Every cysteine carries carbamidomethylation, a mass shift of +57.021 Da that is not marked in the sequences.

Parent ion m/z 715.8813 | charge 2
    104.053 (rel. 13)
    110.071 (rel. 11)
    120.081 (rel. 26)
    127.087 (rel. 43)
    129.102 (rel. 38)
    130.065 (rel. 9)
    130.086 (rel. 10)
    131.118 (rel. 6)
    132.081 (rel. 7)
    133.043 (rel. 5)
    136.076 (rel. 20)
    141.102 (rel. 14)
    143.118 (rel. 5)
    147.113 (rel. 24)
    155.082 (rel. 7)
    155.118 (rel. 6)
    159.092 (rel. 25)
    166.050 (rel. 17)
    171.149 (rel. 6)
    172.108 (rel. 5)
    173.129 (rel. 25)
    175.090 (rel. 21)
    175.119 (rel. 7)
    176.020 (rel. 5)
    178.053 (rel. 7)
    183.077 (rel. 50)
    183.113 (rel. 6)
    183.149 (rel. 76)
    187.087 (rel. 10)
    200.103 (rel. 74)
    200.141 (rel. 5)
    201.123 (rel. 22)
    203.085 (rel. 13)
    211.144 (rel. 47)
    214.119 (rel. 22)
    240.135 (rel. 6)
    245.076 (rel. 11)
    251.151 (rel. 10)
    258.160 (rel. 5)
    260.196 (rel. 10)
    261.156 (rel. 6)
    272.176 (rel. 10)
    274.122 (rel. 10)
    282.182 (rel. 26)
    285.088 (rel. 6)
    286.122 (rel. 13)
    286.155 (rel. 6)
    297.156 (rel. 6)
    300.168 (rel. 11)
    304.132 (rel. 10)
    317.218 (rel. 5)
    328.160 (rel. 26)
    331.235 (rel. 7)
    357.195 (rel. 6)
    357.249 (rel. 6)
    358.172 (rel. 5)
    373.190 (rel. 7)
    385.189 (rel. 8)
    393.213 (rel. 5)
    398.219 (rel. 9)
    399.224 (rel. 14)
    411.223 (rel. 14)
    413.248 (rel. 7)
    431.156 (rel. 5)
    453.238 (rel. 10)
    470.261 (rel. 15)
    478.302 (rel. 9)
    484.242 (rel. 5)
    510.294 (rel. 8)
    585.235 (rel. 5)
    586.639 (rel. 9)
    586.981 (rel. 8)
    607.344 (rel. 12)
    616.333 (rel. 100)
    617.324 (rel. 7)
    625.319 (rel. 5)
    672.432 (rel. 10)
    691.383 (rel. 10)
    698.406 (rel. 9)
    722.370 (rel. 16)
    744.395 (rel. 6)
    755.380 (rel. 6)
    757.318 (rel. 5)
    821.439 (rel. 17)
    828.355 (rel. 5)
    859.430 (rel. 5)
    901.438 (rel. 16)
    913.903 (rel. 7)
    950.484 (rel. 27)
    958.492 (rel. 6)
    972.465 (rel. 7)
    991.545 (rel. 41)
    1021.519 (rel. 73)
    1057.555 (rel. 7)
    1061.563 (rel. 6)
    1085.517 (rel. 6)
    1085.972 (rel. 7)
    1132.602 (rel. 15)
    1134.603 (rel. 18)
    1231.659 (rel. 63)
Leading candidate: AQPLAEVDEFALK
Est. probability: 0.99
PTMs: none | Explained intensity: 43% | Bond coverage: 11 of 12 | Observed mass: 1429.748 Da | Stretches of unproven order: A1-Q2
Ion assignments:
120.081	immonium F
129.102	y1-H2O
130.086	y1-NH3
147.113	y1
172.108	a2
183.077	b2-NH3
200.103	b2
260.196	y2
282.182	int(PLA)
297.156	b3
331.235	y3
393.213	b4-NH3
411.223	y7++
478.302	y4
510.294	int(PLAEV)
607.344	y5
616.333	y11++
625.319	int(PLAEVD)
691.383	b7-H2O
722.370	y6
821.439	y7
950.484	y8
1021.519	y9
1134.603	y10
1231.659	y11

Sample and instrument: Organism of origin: Nematostella vectensis. Peptides were generated by digestion with trypsin. Fragmentation: HCD; instrument: Q Exactive.